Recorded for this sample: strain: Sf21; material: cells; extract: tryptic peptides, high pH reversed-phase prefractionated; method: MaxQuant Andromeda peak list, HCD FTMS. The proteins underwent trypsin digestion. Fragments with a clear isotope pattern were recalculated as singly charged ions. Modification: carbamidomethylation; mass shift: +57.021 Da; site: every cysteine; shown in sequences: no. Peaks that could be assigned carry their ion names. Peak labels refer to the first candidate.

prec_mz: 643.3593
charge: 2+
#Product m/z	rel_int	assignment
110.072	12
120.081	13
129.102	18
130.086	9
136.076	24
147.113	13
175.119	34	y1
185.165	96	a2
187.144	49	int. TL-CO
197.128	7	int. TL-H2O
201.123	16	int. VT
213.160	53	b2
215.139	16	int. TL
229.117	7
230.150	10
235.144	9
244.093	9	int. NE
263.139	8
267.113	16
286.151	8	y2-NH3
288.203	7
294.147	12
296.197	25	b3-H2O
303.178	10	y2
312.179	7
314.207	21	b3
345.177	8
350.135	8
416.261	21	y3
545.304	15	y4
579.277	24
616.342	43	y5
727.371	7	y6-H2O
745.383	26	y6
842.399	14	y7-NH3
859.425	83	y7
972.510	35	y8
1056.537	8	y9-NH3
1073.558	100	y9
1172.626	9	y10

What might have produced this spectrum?
IVTLNEAEIQR
How sure: confident
Alternative assignments: none found

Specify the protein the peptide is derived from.
SFRICE_014577 (SFRICE_014577, A0A2H1W8B9, Spodoptera frugiperda), residues 740 to 750; number of other genes with the same peptide: 1.